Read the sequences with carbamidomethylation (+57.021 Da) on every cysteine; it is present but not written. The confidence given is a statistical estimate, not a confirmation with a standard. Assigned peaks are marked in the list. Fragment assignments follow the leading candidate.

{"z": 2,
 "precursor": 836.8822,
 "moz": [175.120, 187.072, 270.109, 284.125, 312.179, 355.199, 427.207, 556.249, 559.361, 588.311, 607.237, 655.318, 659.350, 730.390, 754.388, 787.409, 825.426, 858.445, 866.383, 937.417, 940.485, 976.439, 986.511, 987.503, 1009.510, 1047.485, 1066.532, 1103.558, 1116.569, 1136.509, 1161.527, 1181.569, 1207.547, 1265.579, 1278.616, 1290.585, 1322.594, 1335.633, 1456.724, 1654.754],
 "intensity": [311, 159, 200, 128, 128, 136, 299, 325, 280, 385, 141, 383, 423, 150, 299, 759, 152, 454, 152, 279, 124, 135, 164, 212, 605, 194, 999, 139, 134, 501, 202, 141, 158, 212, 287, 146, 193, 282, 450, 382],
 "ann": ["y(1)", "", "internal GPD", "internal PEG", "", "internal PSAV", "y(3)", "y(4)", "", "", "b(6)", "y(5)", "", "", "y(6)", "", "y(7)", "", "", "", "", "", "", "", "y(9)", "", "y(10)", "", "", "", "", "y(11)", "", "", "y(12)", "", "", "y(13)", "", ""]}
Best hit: [-17.0265]-QPEGPDGPSAVVEHDR
Estimated confidence: 99%
Mods: cyclisation to pyroglutamate on the N-terminus
Chemical formula: C70H105N21O27
Monoisotopic mass: 1671.7489 Da
Source protein: Malto-oligosyltrehalose trehalohydrolase (treZ, A0ABY3YVX9)
Residues: 109-124
Protein's organism: Streptomyces rimosus
Order not fixed by the main ion series: Q1-E3, P8-S9, H14-D15

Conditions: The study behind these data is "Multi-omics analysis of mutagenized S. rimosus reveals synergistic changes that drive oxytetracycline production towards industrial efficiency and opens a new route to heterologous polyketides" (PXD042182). This sample is of Streptomyces rimosus subsp. rimosus origin. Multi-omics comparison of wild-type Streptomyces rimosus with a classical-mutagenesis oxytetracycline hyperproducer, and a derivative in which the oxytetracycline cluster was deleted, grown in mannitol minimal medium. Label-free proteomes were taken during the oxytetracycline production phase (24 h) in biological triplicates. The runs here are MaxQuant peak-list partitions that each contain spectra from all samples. Proteolysis was carried out with trypsin. The mass spectrometer was Q Exactive HF. Fragment m/z values are singly charged equivalents where a charge could be assigned, and as recorded otherwise.